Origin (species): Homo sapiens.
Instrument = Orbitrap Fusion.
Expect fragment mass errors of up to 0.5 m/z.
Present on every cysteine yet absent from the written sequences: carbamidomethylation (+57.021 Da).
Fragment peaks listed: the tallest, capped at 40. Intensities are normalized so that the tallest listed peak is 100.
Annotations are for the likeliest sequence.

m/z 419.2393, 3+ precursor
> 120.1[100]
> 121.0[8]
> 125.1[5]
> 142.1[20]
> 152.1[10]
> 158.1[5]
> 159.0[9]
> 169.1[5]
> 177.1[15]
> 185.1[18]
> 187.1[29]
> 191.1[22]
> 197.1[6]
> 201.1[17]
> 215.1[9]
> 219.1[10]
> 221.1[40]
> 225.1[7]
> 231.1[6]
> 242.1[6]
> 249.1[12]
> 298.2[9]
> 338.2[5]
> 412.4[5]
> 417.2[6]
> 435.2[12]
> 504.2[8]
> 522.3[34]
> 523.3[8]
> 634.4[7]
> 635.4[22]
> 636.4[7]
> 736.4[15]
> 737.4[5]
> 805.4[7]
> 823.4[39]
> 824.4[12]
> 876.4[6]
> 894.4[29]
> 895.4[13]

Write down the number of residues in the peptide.
It has 11 residues.

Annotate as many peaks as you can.
185.1 (y1 +R[Label:13C(6)15N(4)]), 298.2 (y2 +L), 435.2 (y3 +H), 522.3 (y4 +S), 635.4 (y5 +L), 736.4 (y6 +T), 823.4 (y7 +S), 412.4 (y7(2+)), 894.4 (y8 +A), 215.1 (b2 +LT), 417.2 (y3-18), 504.2 (y4-18), 805.4 (y7-18), 876.4 (y8-18), 197.1 (b2-18), 187.1 (a2), 120.1 (immonium F), 523.3 (y4 13C), 636.4 (y5 13C), 737.4 (y6 13C), 824.4 (y7 13C), 895.4 (y8 13C)

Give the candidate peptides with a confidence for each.
LTFASTLSHLR[Label:13C(6)15N(4)] - secure, 99%

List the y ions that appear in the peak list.
y1, y2, y3, y4, y5, y6, y7 and y8.

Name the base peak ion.
The peak at m/z 120.1 is the ion immonium F, which here means the immonium ion of phenylalanine.

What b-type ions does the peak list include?
b2.